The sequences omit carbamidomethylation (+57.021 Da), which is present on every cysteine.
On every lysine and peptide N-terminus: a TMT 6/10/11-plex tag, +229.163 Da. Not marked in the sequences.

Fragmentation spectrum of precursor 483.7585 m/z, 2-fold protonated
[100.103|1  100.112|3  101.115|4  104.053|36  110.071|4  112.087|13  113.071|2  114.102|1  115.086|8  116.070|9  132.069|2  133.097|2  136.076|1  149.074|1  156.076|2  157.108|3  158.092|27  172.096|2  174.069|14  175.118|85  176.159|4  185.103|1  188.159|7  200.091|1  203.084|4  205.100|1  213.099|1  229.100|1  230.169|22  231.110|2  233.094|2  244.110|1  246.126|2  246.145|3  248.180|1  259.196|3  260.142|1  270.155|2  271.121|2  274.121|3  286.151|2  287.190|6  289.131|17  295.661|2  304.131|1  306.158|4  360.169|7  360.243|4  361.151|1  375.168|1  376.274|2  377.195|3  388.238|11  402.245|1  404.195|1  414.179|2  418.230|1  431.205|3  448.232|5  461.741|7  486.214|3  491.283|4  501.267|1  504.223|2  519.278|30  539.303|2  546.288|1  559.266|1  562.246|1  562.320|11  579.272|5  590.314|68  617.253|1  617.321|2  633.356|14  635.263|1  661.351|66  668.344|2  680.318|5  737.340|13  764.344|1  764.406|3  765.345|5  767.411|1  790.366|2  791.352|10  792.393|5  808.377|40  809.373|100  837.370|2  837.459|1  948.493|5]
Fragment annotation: y1 (175.118), b4 (590.314), b5 (661.351), imm. M (104.053), b3 (519.278), y1-NH3 (158.092), intact tag (230.169), y2-NH3 (289.131), a5 (633.356), imm. R-NH3 (112.087), b2 (388.238), a4 (562.320), y3-NH3 (360.169), b1 (287.190), y6 (680.318), y5 (579.272), b6 (792.393), y4 (448.232), a3 (491.283), internal-MA (203.084), a2 (360.243), y2 (306.158), y4-NH3 (431.205), y3 (377.195), internal-MAA (274.121), a1 (259.196), y1-H2O (157.108), internal-TM (233.094), internal-TMA (304.131), y5-NH3 (562.246), internal-TMAA (375.168), internal-TM-CO (205.100), b3-H2O (501.267)
Peptide call: GTMAAMR
Confidence: confident, 99%
Modifications: only the fixed ones | Molecular formula: C36[13C]4H72N11[15N]O11S2 | Mass error: +3.6 ppm | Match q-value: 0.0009 | From protein: Laminin EGF-like domain-containing protein (NEMVEDRAFT_v1g108950, A7S8P4) | Protein's organism: Nematostella vectensis | Neutral mass: 965.502 Da

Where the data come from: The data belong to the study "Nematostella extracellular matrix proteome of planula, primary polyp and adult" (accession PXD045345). In terms of species, the sample is from Nematostella vectensis. The protein sample was treated with trypsin for digestion. Data were collected on Q Exactive.